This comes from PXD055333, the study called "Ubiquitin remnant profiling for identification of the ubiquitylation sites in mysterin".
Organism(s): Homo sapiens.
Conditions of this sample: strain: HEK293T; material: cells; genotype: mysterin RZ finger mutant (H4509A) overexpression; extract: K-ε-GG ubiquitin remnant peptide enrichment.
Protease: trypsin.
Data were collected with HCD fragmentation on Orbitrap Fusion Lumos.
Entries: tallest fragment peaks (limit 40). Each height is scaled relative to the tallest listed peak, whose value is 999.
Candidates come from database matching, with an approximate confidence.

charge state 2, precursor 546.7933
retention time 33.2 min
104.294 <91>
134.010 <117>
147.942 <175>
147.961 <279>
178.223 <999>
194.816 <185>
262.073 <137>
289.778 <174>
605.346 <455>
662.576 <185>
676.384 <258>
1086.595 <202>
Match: SSK(+114.04)APAYVR
Match confidence: 90%
Next best: none in contention
PTMs: a diglycine remnant of ubiquitin on K3; Formula: C47H77N15O15; Share of listed intensity explained: 22%; Bond coverage: 2 of 8; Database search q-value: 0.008; Protein match: Telomere length regulation protein TEL2 homolog (TELO2, Q9Y4R8); Stretches of unproven order: S1-K3, P5-R9
Marked peaks: y_5 (605.346), y_6 (676.384)